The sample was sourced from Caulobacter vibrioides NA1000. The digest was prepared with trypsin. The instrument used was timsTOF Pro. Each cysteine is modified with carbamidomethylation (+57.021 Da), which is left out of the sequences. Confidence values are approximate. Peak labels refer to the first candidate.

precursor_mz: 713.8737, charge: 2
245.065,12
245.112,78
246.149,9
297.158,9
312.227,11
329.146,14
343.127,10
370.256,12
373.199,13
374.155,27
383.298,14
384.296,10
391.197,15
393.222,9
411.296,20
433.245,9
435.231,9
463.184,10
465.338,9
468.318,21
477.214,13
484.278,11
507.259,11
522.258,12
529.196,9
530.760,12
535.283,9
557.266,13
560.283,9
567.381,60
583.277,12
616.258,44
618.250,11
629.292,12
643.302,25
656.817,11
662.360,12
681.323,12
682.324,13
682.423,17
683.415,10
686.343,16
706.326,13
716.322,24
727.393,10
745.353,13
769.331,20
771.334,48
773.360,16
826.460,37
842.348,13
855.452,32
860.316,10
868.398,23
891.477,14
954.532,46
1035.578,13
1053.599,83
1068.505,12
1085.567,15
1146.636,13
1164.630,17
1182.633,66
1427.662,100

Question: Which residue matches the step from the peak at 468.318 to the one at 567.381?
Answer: The peaks are 99.063 apart, matching valine (V) with residue mass 99.068.

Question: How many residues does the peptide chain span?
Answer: Its length is 15 residues.

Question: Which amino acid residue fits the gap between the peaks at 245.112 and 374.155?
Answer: Between the peaks lies a gap of 129.043, matching glutamate (E), for which the residue mass is 129.043.

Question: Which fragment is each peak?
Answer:
- 245.11: y2 +PE
- 374.16: y3 +E
- 312.23: b3 +VVL
- 411.30: b4 +V
- 468.32: b5 +G
- 567.38: b6 +V
- 682.42: b7 +D
- 826.46: b9 +GS
- 954.53: b11 +GA
- 1053.60: b12 +V
- 1182.63: b13 +E
- 583.28: y6-18
- 842.35: y9-18
- 1035.58: b12-18
- 1164.63: b13-18
- 383.30: a4
- 329.15: internal-GVDG

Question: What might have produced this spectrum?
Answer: VVLVGVDGSGAVEPE, 0.99